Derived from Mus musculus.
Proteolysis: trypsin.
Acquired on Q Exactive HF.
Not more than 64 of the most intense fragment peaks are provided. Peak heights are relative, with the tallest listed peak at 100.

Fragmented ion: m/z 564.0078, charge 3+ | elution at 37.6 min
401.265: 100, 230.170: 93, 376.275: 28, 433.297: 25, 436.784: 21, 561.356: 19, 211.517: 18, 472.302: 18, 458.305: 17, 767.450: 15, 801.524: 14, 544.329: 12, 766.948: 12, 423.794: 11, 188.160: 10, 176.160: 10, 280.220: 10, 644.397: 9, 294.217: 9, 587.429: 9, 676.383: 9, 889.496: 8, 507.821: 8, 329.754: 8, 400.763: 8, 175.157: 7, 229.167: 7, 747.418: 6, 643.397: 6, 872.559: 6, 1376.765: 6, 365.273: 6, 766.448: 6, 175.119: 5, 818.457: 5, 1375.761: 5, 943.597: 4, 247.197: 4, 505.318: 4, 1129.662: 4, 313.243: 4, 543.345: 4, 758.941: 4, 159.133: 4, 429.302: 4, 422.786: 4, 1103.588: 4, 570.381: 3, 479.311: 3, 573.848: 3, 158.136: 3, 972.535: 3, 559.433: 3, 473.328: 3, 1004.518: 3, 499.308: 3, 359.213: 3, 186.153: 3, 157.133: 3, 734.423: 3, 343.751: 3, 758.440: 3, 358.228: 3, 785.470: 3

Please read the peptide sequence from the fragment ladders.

Precursor record: m/z 564.0078 | charge 3+ | neutral mass 1689.002 Da.

y ions, from the C-terminus, starting at water plus a proton (19.018):
y1 376.275: +357.257 = K(+229.16)
y2 433.297: +57.022 = G
y3 561.356: +128.059 = Q
y4 676.383: +115.027 = tentatively D
y5 747.418: +71.035 = A
y6 818.457: +71.039 = A
y7 889.496: +71.039 = A
y8 1004.518: +115.022 = D
y9 1103.588: +99.070 = V
From the last y ion up to MH+: 586.42 = K(+229.16) with the terminal +229.16

Beginning at a proton (1.007), read the b ions from the N-terminus:
b1 587.429: +586.422 = K(+229.16) with the terminal +229.16
b3 801.524: +214.095 = a gap that fits D + V (order open)
b4 872.559: +71.035 = A
b5 943.597: +71.038 = A
b? 1129.662: +186.065 = a gap that fits W, or A + D, or E + G (order open)
Last b ion to whole peptide (MH+, less water): 542.34 = a gap, not read here

Putting the steps together: [TMT6plex]-K[TMT6plex]VDAAA<gap 115.027>QGK[TMT6plex]. This is not a full sequence.

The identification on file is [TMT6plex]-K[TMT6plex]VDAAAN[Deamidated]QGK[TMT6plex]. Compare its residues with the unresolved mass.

N[Deamidated] accounts for the 115.027 gap (calc. 115.027).
Calculated mass 1689.003 Da; observed 1689.002 Da.

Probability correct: 99%
Peak annotations:
- whole tag, 230.170
- b1++, 294.217
- b2++, 343.751
- y1+, 376.275
- b3++, 401.265
- y2+, 433.297
- b4++, 436.784
- b5++, 472.302
- b6-NH3++, 499.308
- b6++, 507.821
- y3-H2O+, 543.345
- y3-NH3+, 544.329
- a1+, 559.433
- y3+, 561.356
- b1+, 587.429
- y4+, 676.383
- y5+, 747.418
- b3+, 801.524
- y6+, 818.457
- b4+, 872.559
- y7+, 889.496
- b5+, 943.597
- y8+, 1004.518
- y9+, 1103.588
- b7+, 1129.662